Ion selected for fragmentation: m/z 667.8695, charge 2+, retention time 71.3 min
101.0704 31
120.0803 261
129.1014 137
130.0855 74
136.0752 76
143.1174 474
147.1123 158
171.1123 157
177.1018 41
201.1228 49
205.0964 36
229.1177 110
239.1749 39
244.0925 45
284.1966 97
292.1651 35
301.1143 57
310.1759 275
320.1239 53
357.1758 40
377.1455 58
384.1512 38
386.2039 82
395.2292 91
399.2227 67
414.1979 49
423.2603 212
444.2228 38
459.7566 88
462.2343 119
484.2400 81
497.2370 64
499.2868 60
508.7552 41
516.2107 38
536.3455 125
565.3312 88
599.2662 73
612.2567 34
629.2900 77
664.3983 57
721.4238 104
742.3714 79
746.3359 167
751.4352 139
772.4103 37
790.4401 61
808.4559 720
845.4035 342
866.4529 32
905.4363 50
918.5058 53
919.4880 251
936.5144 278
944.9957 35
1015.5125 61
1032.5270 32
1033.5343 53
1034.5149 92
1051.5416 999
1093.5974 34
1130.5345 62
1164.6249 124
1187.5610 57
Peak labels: 147.1123 (y1 +K), 310.1759 (y2 +Y), 423.2603 (y3 +L), 536.3455 (y4 +I), 664.3983 (y5 +Q), 751.4352 (y6 +S), 808.4559 (y7 +G), 936.5144 (y8 +Q), 1051.5416 (y9 +D), 1164.6249 (y10 +I), 171.1123 (b2 +GL), 284.1966 (b3 +I), 399.2227 (b4 +D), 129.1014 (y1-18), 130.0855 (y1-17), 292.1651 (y2-18), 790.4401 (y7-18), 918.5058 (y8-18), 919.4880 (y8-17), 459.7566 (y8-18^2), 1033.5343 (y9-18), 1034.5149 (y9-17), 143.1174 (a2), 201.1228 (int(ID-28)), 229.1177 (int(ID)), 244.0925 (int(DQ)), 301.1143 (int(DQG)), 357.1758 (int(IDQ)), 386.2039 (int(GSQI)), 414.1979 (int(IDQG)), 101.0704 (Imm-Q), 136.0752 (Imm-Y)
Top hit: GLIDQGSQILYK
Conf.: 99%
Alternative assignments: none
Monoisotopic mass: 1333.7242 Da
Backbone bonds with an ion: 10 of 11
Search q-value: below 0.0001
Taxon: Pisum sativum
Precursor neutral mass: 1333.724 Da
Another precursor seems to contribute: FGDGIVFDSSYK (2+), giving 205.0964 (b2), 320.1239 (b3), 377.1455 (b4), 484.2400 (y4), 599.2662 (y5), 746.3359 (y6), 845.4035 (y7), 1015.5125 (y9), 1130.5345 (y10), 1187.5610 (y11)

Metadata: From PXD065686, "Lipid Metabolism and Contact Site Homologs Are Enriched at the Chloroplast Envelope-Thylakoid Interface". Source organism: Lathyrus oleraceus. Enzyme used for proteolysis: trypsin. The data come from Orbitrap Eclipse.